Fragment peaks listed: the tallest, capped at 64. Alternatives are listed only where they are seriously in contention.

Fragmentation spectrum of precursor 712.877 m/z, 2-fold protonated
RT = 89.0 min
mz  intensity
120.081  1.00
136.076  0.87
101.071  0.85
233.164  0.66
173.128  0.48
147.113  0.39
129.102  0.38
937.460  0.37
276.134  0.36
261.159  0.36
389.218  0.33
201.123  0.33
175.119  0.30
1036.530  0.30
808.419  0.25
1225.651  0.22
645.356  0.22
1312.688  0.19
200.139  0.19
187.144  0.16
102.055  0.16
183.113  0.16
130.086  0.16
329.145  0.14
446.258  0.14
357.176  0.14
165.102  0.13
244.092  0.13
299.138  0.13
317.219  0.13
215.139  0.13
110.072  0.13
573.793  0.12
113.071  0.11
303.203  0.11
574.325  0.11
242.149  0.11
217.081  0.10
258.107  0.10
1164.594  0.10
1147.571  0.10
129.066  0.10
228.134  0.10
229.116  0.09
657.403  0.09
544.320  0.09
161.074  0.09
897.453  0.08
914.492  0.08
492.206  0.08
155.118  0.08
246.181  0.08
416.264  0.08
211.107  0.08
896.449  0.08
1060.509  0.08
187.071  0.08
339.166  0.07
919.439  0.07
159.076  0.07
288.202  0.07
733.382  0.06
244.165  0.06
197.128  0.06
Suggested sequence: IFQVEYAQEAVK [75%]; or LFQVEYAQEAVK [20%]
Ion assignments for the leading candidate:
- imm(Q), 101.071
- imm(E), 102.055
- imm(F), 120.081
- y1-H2O, 129.102
- y1-NH3, 130.086
- imm(Y), 136.076
- y1, 147.113
- internal QV-CO, 200.139
- internal VE-CO, 201.123
- internal VE-H2O, 211.107
- internal QV, 228.134
- internal VE, 229.116
- a2, 233.164
- y2, 246.181
- internal QE, 258.107
- b2, 261.159
- internal FQ, 276.134
- y3, 317.219
- internal AQE, 329.145
- internal QVE-H2O, 339.166
- internal QVE, 357.176
- b3, 389.218
- y4, 446.258
- internal EYAQ, 492.206
- y10-H2O^2, 573.793
- y5, 574.325
- y6, 645.356
- y7, 808.419
- y8, 937.460
- y9, 1036.530
- y10-NH3, 1147.571
- y10, 1164.594

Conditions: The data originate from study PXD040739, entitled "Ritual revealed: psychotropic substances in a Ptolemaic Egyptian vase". Conditions of this sample: material: archaeological vase residue (pulverized pottery); extract: SDS digest with trypsin (S-Trap). Protein cleavage by trypsin. Instrument: Q Exactive Plus (fragmentation by HCD).